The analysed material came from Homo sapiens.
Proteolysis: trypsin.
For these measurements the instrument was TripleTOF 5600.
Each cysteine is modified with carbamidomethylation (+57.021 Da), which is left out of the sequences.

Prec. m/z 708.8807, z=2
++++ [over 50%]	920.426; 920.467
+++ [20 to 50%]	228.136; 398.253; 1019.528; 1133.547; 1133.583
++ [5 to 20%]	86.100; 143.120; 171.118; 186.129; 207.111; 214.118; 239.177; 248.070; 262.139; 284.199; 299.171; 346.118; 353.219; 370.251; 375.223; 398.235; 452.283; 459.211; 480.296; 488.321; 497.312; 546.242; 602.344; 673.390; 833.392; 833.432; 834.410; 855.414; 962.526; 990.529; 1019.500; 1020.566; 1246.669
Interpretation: VALNVSCANLLDK
Conf.: 99%
Modifications: only the fixed ones | Elemental formula: C60H105N17O20S | Calculated monoisotopic mass: 1415.7443 Da | Intensity explained: 57% | Bonds covered: 9 of 12 | Order not fixed by the main ion series: V1-A2, N9-L10, D12-K13
Explained peaks: 86.100 [immonium L/I]; 143.120 [a2]; 214.118 [int. NV]; 228.136 [int. LN]; 248.070 [int. SC]; 262.139 [y2]; 284.199 [b3]; 299.171 [int. ALN]; 346.118 [int. CAN]; 375.223 [y3]; 398.235 [b4]; 497.312 [b5]; 602.344 [y5]; 673.390 [y6]; 833.432 [y7]; 920.467 [y8]; 1019.528 [y9]; 1133.547 [y10]; 1246.669 [y11]